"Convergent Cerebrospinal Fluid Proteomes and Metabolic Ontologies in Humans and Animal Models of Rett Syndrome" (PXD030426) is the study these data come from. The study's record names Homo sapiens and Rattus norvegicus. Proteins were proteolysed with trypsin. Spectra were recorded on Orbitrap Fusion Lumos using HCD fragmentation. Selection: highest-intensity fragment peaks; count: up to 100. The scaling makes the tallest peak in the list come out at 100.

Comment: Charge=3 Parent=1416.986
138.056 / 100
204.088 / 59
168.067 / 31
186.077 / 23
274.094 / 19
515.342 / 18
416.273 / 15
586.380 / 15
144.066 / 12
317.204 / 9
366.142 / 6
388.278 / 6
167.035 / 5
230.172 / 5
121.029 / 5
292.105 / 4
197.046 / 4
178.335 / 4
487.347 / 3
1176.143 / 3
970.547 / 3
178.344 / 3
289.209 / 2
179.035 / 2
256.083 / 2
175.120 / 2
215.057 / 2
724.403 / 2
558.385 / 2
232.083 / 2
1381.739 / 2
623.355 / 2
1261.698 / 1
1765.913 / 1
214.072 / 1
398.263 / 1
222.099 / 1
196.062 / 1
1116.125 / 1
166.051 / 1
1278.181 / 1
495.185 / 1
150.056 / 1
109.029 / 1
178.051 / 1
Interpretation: unassigned
Precursor neutral mass: 4247.936 Da